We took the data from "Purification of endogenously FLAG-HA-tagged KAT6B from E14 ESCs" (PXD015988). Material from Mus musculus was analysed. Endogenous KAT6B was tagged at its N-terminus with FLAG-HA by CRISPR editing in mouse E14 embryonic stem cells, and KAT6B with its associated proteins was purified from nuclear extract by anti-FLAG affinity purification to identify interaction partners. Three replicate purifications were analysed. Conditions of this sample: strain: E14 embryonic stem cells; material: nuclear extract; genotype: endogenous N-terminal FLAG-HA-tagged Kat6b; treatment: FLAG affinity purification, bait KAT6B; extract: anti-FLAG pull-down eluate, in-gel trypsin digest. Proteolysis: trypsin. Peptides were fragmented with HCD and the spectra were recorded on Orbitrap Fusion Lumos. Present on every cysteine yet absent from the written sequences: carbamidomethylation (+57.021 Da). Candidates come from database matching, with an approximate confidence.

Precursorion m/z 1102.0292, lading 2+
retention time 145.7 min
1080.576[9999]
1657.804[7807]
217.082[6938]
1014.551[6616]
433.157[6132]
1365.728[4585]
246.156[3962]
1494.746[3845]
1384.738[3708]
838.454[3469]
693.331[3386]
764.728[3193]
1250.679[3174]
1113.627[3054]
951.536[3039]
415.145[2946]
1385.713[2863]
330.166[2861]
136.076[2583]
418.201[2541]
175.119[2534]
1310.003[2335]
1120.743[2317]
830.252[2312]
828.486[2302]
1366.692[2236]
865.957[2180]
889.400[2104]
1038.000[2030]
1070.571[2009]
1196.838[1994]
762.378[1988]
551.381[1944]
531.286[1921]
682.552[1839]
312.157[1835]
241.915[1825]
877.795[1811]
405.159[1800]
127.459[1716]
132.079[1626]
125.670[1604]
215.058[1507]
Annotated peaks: 136.08: immonium Y | 175.12: y1 | 217.08: b2 | 312.16: int. SEI-H2O | 330.17: int. SEI | 405.16: a4 | 415.15: b4-H2O | 433.16: b4 | 838.45: y6 | 951.54: y7 | 1080.58: y8 | 1250.68: y10 | 1365.73: y11 | 1494.75: y12 | 1657.80: y13
Best candidate: TDSEIYEDAVELQQFFIR [firm, 99%]
Modifications: none | Chemical formula: C99H147N23O34 | Calculated monoisotopic mass: 2202.0481 Da | Bond coverage: 10 of 17 | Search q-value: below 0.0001 | From protein: Protein polybromo-1 (Pbrm1, Q8BSQ9) | Position in protein: 857-874 | Protein's organism: Mus musculus | Neutral mass: 2202.044 Da
Another precursor seems to contribute: VLSTSTDLEAAVADALLLGDAR, charge 2, m/z 1101.08; its peaks: 246.16: y2 | 418.20: y4 | 531.29: y5 | 828.49: y8 | 1014.55: y10 | 1113.63: y11 | 1384.74: y14